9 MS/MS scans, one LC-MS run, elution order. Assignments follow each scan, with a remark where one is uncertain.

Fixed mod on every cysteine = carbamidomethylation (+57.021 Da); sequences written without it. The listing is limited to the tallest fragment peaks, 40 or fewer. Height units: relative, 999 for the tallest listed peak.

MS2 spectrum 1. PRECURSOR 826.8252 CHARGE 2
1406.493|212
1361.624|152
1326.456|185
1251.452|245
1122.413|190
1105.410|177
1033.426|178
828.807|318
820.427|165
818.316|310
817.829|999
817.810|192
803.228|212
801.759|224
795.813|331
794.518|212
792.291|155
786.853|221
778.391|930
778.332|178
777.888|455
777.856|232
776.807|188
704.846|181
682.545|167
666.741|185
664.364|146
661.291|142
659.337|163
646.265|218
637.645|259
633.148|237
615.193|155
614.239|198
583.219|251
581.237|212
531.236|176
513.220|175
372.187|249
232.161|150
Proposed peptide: TKGDEEEY(+79.97)WNSSK - 85%
Bonds covered: 3 of 12; Protein match: Spermatogenesis-defective protein 39 homolog (VIPAS39, Q9H9C1); Residues the ladder does not order: T1-D4, E6-N10, S11-K13
Matched peaks: 513.22 [b(5)-H2O], 531.24 [b(5)], 666.74 [b(10)++], 817.83 [precursor-H2O++], 818.32 [precursor-NH3++], 1122.41 [y(8)], 1251.45 [y(9)], 1406.49 [y(11)-NH3]

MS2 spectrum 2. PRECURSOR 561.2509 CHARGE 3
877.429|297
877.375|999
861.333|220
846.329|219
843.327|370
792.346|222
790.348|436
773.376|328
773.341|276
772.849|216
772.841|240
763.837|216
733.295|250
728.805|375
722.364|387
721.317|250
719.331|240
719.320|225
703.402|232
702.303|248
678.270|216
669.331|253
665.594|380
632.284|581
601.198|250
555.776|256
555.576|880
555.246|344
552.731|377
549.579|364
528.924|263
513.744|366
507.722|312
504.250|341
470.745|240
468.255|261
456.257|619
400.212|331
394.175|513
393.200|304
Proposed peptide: HTSDNIHSASLY(+79.97)TR - 90%
Bonds covered: 6 of 13; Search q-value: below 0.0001; Protein match: Histone-lysine N-methyltransferase ASH1L (ASH1L, Q9NR48); Residues the ladder does not order: T2-I6, L11-R14
Matched peaks: 394.18 [b(7)-H2O++], 507.72 [y(8)++], 555.25 [precursor-H2O+++], 555.58 [precursor-NH3+++], 632.28 [y(4)], 719.32 [y(5)], 763.84 [y(13)-H2O++], 772.84 [y(13)++], 773.34 [y(13)++ isotope], 790.35 [y(6)], 877.38 [y(7)]

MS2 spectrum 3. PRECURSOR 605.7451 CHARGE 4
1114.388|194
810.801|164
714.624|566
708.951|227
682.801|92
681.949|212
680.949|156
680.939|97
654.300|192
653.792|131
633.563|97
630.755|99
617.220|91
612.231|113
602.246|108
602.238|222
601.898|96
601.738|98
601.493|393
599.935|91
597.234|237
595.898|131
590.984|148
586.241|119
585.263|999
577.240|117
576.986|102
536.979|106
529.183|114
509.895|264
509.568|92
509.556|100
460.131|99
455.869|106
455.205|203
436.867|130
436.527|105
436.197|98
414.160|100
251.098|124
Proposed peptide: DYTY(+79.97)RDYGHSSSRDDYPSR - 40%; or DY(+79.97)TYRDYGHSSSRDDYPSR - 35%; or DYTYRDY(+79.97)GHSSSRDDYPSR - 10%
Matched peaks (top candidate): 251.10 [a(2)], 436.20 [y(11)+++], 436.53 [y(11)+++ isotope], 455.21 [y(12)+++], 509.56 [y(13)+++], 529.18 [b(7)++], 576.99 [y(18)++++], 577.24 [y(18)++++ isotope], 585.26 [y(10)++], 599.94 [y(15)+++], 601.49 [precursor-NH3++++], 617.22 [b(9)-H2O++], 633.56 [b(15)+++], 653.79 [y(11)++], 680.95 [y(16)+++], 714.62 [y(17)+++], 1114.39 [b(8)]

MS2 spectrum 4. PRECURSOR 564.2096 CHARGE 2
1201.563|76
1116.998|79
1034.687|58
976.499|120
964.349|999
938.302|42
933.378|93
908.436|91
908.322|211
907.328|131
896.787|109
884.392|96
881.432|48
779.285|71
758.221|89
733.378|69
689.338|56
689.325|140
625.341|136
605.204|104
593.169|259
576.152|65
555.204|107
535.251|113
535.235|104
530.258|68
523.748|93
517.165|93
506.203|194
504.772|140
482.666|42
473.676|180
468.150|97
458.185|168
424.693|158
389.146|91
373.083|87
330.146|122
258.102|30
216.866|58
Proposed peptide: YGEY(+79.97)ICDK - 90%
Bonds covered: 3 of 7; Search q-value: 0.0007; Protein match: Probable ATP-dependent RNA helicase DDX59 (DDX59, Q5T1V6); Residues the ladder does not order: E3-Y4, I5-K8
Matched peaks: 389.15 [internal-ICD], 473.68 [y(7)-H2O++], 535.25 [y(4)], 555.20 [precursor-H2O++], 593.17 [b(4)], 907.33 [y(6)], 964.35 [y(7)]

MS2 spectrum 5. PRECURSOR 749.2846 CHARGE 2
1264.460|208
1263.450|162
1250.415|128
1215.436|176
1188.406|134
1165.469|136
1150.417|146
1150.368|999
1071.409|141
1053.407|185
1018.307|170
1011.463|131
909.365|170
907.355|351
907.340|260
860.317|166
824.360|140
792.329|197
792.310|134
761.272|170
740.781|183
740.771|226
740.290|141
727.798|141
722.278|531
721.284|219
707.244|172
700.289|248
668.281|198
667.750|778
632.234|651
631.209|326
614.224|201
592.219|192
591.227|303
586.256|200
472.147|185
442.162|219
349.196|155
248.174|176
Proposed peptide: YALY(+79.97)DATY(+79.97)ETK - 95%
Bonds covered: 7 of 10; Residues the ladder does not order: T7-E9, T10-K11
Matched peaks: 472.15 [internal-LY(+79.97)D], 591.23 [b(4)], 632.23 [y(9)++], 667.75 [y(10)++], 700.29 [precursor-H3PO4++], 721.28 [y(5)], 740.29 [precursor-H2O++], 740.77 [precursor-NH3++], 792.31 [y(6)], 860.32 [b(7)-H2O], 907.34 [y(7)], 1150.37 [y(8)], 1250.42 [b(9)], 1263.45 [y(9)], 1264.46 [y(9) isotope]

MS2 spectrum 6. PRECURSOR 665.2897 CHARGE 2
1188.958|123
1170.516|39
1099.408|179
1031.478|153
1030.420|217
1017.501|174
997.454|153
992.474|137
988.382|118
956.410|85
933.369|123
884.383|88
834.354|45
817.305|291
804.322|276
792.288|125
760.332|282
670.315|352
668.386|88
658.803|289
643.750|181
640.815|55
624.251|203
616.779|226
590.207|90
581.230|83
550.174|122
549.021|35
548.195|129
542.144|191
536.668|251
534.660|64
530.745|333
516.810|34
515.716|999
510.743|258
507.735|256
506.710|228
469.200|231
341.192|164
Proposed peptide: EGLPEDGTLY(+79.97)R - 90%
Bonds covered: 3 of 10; Protein match: General transcription factor 3C polypeptide 2 (GTF3C2, Q8WUA4); Residues the ladder does not order: E1-L3, D6-R11
Matched peaks: 506.71 [y(8)-H2O++], 515.72 [y(8)++], 804.32 [y(6)], 933.37 [y(7)], 1030.42 [y(8)]

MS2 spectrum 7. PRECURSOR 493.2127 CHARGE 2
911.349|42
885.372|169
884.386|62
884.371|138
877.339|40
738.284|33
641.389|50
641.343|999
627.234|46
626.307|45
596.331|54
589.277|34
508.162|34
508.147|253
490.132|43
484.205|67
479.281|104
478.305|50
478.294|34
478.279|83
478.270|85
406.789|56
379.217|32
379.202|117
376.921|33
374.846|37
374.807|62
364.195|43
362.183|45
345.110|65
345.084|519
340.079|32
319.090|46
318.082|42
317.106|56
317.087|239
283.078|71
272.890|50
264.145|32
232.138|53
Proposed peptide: TY(+79.97)YVFGR - 99%
Bonds covered: 5 of 6; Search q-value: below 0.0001; Protein match: Kinesin-like protein KIF14 (KIF14, Q15058); Residues the ladder does not order: G6-R7
Matched peaks: 232.14 [y(2)], 317.09 [a(2)], 345.08 [b(2)], 362.18 [y(3)-NH3], 379.20 [y(3)], 478.28 [y(4)], 484.21 [precursor-H2O++], 490.13 [b(3)-H2O], 508.15 [b(3)], 641.34 [y(5)], 884.37 [y(6)]

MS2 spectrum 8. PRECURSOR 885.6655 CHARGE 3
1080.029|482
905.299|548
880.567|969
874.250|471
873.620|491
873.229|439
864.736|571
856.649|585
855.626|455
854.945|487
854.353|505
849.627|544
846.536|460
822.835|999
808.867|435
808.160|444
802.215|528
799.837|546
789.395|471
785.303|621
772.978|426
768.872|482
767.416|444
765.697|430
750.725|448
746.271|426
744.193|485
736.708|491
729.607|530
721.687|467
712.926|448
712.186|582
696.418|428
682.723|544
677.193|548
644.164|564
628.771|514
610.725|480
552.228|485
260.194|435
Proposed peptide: GFGDGY(+79.97)NGYGGGPGGGNFGGSPGY(+79.97)GGGR - 30%; or GFGDGY(+79.97)NGYGGGPGGGNFGGS(+79.97)PGYGGGR - 15%; or GFGDGYNGY(+79.97)GGGPGGGNFGGSPGY(+79.97)GGGR - 10%
Matched peaks (top candidate): 677.19 [b(6)], 785.30 [y(18)-H2O++], 822.84 [y(19)++]

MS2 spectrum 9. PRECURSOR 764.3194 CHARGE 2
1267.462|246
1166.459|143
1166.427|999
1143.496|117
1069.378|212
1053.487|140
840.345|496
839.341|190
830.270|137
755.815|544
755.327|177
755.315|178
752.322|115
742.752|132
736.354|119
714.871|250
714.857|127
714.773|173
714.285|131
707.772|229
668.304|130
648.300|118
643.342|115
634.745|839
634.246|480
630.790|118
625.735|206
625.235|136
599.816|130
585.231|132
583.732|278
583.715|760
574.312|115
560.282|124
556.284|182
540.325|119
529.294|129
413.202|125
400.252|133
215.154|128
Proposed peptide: LFTPEEY(+79.97)EEYK - 45%; or LFTPEEYEEY(+79.97)K - 45%
Protein match: Protein FAM221A (FAM221A, A4D161)
Matched peaks (top candidate): 583.72 [y(8)++], 625.24 [y(9)-H2O++], 625.74 [y(9)-NH3++], 634.25 [y(9)++], 707.77 [y(10)++], 755.32 [precursor-H2O++], 755.82 [precursor-NH3++], 1069.38 [y(7)], 1166.43 [y(8)], 1267.46 [y(9)]

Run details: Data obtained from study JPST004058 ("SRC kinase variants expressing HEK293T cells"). Organism of origin: Homo sapiens. The sample: strain: HEK293T; material: cell lysate; extract: TiO2 phosphopeptide enrichment. The digestion used trypsin.